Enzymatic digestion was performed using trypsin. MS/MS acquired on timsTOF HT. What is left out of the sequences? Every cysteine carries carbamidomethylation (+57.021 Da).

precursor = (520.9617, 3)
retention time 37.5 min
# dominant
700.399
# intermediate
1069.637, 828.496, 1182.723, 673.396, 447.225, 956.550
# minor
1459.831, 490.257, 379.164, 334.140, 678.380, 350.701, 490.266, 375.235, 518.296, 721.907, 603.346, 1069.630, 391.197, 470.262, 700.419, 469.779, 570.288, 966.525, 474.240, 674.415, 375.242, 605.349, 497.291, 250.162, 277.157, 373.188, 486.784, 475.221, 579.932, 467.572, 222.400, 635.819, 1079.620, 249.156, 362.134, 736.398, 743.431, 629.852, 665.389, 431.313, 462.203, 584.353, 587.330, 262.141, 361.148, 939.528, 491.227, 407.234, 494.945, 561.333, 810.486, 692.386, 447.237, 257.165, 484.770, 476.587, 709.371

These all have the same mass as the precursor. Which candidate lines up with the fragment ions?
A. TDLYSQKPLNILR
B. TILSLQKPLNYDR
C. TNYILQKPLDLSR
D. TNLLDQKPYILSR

Answer: C

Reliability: 99%
What each peak is: 277.157: internal YI, 350.701: y6++, 361.148: b3-H2O+, 362.134: b3-NH3+, 375.235: y3+, 379.164: b3+, 391.197: internal NYI, 469.779: y8-H2O++, 470.262: y8-NH3++, 474.240: b4-H2O+, 475.221: b4-NH3+, 490.266: y4+, 518.296: internal YILQ, 603.346: y5+, 673.396: y11++, 700.399: y6+, 721.907: y12-NH3++, 810.486: y7-H2O+, 828.496: y7+, 939.528: y8-NH3+, 956.550: y8+, 1069.637: y9+, 1182.723: y10+, 1459.831: y12+